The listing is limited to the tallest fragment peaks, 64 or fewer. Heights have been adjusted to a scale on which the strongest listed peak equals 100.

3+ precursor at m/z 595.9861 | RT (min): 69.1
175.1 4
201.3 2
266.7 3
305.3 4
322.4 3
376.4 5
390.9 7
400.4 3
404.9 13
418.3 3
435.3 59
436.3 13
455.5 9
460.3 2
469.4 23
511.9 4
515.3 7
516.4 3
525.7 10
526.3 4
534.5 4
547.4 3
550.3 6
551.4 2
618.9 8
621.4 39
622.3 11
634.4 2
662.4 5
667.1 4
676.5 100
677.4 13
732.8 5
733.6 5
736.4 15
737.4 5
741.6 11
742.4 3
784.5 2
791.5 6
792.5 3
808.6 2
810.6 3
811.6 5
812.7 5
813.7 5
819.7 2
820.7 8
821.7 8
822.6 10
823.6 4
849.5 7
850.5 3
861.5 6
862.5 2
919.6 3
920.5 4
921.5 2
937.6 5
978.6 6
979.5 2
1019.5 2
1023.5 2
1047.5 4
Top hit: [+304.2054]-ARFEELN[+0.9840]ADLFR
Confidence in the match: high
Alternative assignments: none
Modifications: an iTRAQ 8-plex tag on the N-terminus and deamidation on N7
Intensity explained: 69%
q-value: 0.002
Fragment assignments: 676.5 -> b9^2, 435.3 -> y3, 621.4 -> y5, 469.4 -> b5^2, 736.4 -> y6, 404.9 -> b4^2, 436.3 -> y3 13C, 622.3 -> y5 13C, 525.7 -> b6^2, 515.3 -> b2-17, 849.5 -> y7, 791.5 -> b4-17, 978.6 -> y8, 550.3 -> y4, 376.4 -> b1, 662.4 -> b3-17, 937.6 -> b5, 737.4 -> y6 13C, 920.5 -> b5-17, 175.1 -> y1, 322.4 -> y2, 919.6 -> b5-18, 792.5 -> b4-17 13C, 850.5 -> y7 13C, 418.3 -> y3-17, 551.4 -> y4 13C, 808.6 -> b4, 979.5 -> y8 13C, 921.5 -> b5-17 13C

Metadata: Source organism: Rattus rattus. Conditions of this sample: material: INS-1E insulinoma cells; strain: INS-1E. Digestion enzyme: trypsin. Spectra were acquired by CID fragmentation; the instrument was LTQ Orbitrap Velos. Expect fragment mass errors of up to 0.5 m/z.